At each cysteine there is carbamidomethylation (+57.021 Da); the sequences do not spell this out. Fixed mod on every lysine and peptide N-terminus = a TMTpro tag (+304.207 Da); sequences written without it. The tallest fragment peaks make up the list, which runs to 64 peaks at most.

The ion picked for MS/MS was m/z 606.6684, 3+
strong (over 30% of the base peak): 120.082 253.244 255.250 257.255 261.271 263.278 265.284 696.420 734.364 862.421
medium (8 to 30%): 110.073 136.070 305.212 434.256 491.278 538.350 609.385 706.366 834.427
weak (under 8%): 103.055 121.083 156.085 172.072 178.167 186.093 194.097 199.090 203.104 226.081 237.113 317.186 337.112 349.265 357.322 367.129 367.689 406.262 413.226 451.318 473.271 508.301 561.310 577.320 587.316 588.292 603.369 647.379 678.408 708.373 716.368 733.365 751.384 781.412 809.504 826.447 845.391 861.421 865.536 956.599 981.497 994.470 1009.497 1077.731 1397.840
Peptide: EGNEQFISASK (prob. 0.99)
Modifications: only the fixed ones
Theoretical neutral mass: 1816.9816 Da
Mass error: +1.0 ppm
Share of listed intensity explained: 32%
Bonds covered: 9 of 10
Protein match: Serine protease 1 (PRSS1, P00760)
Protein's organism: Bos taurus
Measured neutral mass: 1816.983 Da
Order not shown by the fragments: N3-E4
Matched peaks:
| m/z | ion |
|---|---|
| 451.318 | y1 |
| 538.350 | y2 |
| 609.385 | y3 |
| 696.420 | y4 |
| 809.504 | y5 |
| 434.256 | b1 |
| 491.278 | b2 |
| 734.364 | b4 |
| 862.421 | b5 |
| 1009.497 | b6 |
| 678.408 | y4-H2O |
| 473.271 | b2-H2O |
| 587.316 | b3-H2O |
| 588.292 | b3-NH3 |
| 845.391 | b5-NH3 |
| 406.262 | a1 |
| 577.320 | a3 |
| 706.366 | a4 |
| 834.427 | a5 |
| 981.497 | a6 |
| 120.082 | F immonium |
| 305.212 | whole tag |

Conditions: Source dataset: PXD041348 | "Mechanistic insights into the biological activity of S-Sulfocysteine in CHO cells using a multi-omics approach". Organism(s): Cricetulus griseus. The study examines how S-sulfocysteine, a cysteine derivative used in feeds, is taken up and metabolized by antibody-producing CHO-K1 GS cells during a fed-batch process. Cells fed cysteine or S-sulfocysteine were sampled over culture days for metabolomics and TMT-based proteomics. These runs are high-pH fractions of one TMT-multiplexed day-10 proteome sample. Sample details: run type: fraction series; strain: CHO-K1 GS; material: cells; extract: tryptic peptides, high pH reversed-phase fraction; fraction: fraction 2. Protease used: trypsin. Acquisition instrument: timsTOF Pro.